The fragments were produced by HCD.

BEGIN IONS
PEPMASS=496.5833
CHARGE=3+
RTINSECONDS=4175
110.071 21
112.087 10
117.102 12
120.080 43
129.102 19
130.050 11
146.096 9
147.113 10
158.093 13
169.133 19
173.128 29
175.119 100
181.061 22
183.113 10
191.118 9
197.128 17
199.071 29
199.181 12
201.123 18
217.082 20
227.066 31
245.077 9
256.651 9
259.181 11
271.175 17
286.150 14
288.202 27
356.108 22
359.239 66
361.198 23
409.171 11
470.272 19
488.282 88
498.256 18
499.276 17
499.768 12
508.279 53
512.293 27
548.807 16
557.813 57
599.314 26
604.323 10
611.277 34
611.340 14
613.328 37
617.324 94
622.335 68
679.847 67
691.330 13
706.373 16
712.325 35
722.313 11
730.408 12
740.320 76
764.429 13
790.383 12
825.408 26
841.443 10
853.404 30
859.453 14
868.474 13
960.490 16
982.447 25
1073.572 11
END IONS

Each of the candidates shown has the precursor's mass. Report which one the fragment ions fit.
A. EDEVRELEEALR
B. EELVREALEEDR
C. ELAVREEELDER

EDEVRELEEALR, choice A.

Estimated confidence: very high
What each peak is:
* 175.12 = y1
* 288.20 = y2
* 359.24 = y3
* 488.28 = y4
* 617.32 = y5
* 730.41 = y6
* 859.45 = y7
* 508.28 = y8++
* 557.81 = y9++
* 622.34 = y10++
* 679.85 = y11++
* 245.08 = b2
* 158.09 = y1-NH3
* 271.18 = y2-NH3
* 470.27 = y4-H2O
* 599.31 = y5-H2O
* 841.44 = y7-H2O
* 499.28 = y8-H2O++
* 499.77 = y8-NH3++
* 548.81 = y9-H2O++
* 613.33 = y10-H2O++
* 227.07 = b2-H2O
* 356.11 = b3-H2O
* 611.28 = b5-H2O
* 740.32 = b6-H2O
* 853.40 = b7-H2O
* 982.45 = b8-H2O
* 217.08 = a2
* 286.15 = int RE
* 112.09 = imm(R-NH3)